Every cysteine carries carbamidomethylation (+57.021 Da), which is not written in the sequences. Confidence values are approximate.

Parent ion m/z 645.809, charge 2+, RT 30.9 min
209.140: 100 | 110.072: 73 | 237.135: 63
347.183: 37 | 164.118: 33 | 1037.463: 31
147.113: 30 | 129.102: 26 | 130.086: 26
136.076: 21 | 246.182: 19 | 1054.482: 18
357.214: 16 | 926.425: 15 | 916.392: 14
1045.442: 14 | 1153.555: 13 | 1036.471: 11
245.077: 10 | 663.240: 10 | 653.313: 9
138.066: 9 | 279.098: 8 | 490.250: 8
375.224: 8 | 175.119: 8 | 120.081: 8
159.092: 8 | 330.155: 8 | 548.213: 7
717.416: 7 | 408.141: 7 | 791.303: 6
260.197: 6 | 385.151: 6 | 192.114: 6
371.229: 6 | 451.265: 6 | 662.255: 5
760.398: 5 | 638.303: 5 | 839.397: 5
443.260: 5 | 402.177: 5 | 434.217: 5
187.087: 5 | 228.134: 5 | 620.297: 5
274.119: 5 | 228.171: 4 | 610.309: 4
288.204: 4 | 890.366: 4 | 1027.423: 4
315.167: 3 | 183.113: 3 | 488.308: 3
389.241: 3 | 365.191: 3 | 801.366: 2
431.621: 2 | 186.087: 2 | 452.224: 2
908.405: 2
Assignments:
mz,ion
147.113,y_1 +K
246.182,y_2 +V
375.224,y_3 +E
490.250,y_4 +D
653.313,y_5 +Y
839.397,y_6 +W
926.425,y_7 +S
1054.482,y_8 +Q
1153.555,y_9 +V
237.135,b_2 +HV
365.191,b_3 +Q
452.224,b_4 +S
638.303,b_5 +W
801.366,b_6 +Y
916.392,b_7 +D
1045.442,b_8 +E
129.102,y_1-H2O
130.086,y_1-NH3
228.171,y_2-H2O
357.214,y_3-H2O
908.405,y_7-H2O
1036.471,y_8-H2O
1037.463,y_8-NH3
347.183,b_3-H2O
434.217,b_4-H2O
620.297,b_5-H2O
1027.423,b_8-H2O
209.140,a_2
610.309,a_5
228.134,int. VQ
245.077,int. DE
274.119,int. SW
279.098,int. YD
315.167,int. VQS
402.177,int. QSW
408.141,int. YDE
110.072,imm H
136.076,imm Y
159.092,imm W
Likeliest peptide: HVQSWYDEVK, 0.99
Mods: none
Chemical formula: C59H83N15O18
Calculated monoisotopic mass: 1289.6041 Da
Share of listed intensity explained: 79%
Observed mass: 1289.603 Da

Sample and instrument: The sample material stems from Homo sapiens. The fragmentation method was HCD.